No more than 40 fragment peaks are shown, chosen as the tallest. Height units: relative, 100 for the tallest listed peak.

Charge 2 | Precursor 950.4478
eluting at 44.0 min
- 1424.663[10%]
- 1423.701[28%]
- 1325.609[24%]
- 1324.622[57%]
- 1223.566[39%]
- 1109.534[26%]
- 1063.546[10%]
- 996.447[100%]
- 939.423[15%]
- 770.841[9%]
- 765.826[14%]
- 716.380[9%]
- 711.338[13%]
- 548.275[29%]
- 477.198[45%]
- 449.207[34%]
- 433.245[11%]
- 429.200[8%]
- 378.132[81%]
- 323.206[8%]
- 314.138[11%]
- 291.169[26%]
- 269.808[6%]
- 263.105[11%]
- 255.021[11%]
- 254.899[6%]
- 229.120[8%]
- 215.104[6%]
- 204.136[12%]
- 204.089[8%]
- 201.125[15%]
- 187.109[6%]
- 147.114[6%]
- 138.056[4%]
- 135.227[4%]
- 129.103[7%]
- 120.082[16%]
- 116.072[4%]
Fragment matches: 147.114 [y1] | 204.136 [y2] | 291.169 [y3] | 433.245 [y5] | 548.275 [y6] | 711.338 [y7] | 939.423 [y9] | 996.447 [y10] | 1109.534 [y11] | 1223.566 [y12] | 1324.622 [y13] | 1423.701 [y14] | 263.105 [b2] | 378.132 [b3] | 477.198 [b4] | 129.103 [y1-H2O] | 187.109 [y2-NH3] | 449.207 [a4] | 201.125 [internal VT] | 215.104 [internal DV] | 429.200 [internal DDVV] | 120.082 [Imm-F]
Likeliest peptide: FDDVVTNLGNNYDAASGK 0.99
Formula: C81H122N22O31; Calculated mass: 1898.8646 Da; Explained intensity: 80%; From protein: C1q-related factor (C1QL1, O75973); Location: 148-165; Protein's organism: Homo sapiens; Observed mass: 1898.881 Da

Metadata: Source species: Homo sapiens. Cleavage enzyme: trypsin. Precursors were fragmented using HCD.